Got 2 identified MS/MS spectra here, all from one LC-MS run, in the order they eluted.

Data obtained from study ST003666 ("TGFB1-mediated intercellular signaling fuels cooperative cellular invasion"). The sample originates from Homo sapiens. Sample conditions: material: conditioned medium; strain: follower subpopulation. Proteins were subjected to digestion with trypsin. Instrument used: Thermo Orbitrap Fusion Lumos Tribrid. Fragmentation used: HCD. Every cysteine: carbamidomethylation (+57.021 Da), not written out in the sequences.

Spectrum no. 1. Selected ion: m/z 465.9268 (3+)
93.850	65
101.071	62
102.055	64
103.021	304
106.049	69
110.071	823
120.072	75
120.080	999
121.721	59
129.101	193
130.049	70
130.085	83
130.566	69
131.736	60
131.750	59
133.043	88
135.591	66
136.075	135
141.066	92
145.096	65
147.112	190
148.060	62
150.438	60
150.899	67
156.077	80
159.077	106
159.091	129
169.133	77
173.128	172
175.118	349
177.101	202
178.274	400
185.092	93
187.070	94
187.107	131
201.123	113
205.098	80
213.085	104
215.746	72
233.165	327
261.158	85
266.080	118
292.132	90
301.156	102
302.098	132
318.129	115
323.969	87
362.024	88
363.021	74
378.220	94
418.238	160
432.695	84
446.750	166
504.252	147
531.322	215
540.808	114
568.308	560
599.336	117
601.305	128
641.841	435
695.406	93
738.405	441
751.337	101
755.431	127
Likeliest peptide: IFGSVHPVRPMR
Confidence in the match: 90%
Alternatives: none in contention
Monoisotopic mass: 1394.7605 Da; Bonds covered: 5 of 11; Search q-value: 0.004; Measured neutral mass: 1394.759 Da
Assignments:
| m/z | ion |
|---|---|
| 110.071 | H immonium |
| 120.080 | F immonium |
| 175.118 | y(1) |
| 177.101 | int FG-28 |
| 187.107 | int SV |
| 205.098 | int FG |
| 233.165 | a(2) |
| 261.158 | b(2) |
| 378.220 | y(6)(2+) |
| 446.750 | y(7)(2+) |
| 568.308 | y(10)(2+) |
| 641.841 | y(11)(2+) |
| 755.431 | y(6) |

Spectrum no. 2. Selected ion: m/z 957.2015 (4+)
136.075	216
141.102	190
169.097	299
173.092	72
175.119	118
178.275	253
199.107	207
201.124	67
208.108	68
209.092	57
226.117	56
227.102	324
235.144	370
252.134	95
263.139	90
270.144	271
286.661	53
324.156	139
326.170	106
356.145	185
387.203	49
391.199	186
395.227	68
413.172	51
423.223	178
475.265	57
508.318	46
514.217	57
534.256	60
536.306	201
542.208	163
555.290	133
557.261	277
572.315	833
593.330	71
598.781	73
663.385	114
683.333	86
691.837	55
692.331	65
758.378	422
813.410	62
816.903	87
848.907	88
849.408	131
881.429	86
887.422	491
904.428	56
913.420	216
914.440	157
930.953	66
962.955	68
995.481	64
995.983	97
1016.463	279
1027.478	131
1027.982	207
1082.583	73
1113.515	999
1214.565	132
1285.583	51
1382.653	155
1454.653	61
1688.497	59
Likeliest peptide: YVQPPEVIGPM[Oxidation]RPEQFSDEVEPATPEEGEPATQR
Confidence in the match: 90%
Alternatives: none in contention
Monoisotopic mass: 3824.7839 Da; Bonds covered: 12 of 33; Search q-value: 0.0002; Measured neutral mass: 3824.777 Da
Assignments:
| m/z | ion |
|---|---|
| 136.075 | Y immonium |
| 141.102 | int PA-28 |
| 169.097 | int PA |
| 173.092 | int AT |
| 175.119 | y(1) |
| 199.107 | int TP |
| 209.092 | int PE-18 |
| 226.117 | int QP |
| 227.102 | int PE |
| 235.144 | a(2) |
| 252.134 | int PAT-18 |
| 263.139 | b(2) |
| 270.144 | int PAT |
| 286.661 | y(5)(2+) |
| 324.156 | int PPE |
| 326.170 | int PEV |
| 356.145 | int PEE |
| 387.203 | y(3)-17 |
| 391.199 | b(3) |
| 423.223 | int PPEV |
| 475.265 | y(4) |
| 536.306 | int PPEVI |
| 542.208 | int PEEGE |
| 555.290 | y(5)-17 |
| 557.261 | y(10)(2+) |
| 572.315 | y(5) |
| 593.330 | int PPEVIG |
| 598.781 | y(11)-18(2+) |
| 691.837 | y(13)(2+) |
| 758.378 | y(7) |
| 813.410 | b(7) |
| 887.422 | y(8) |
| 1016.463 | y(9) |
| 1113.515 | y(10) |
| 1214.565 | y(11) |
| 1382.653 | y(13) |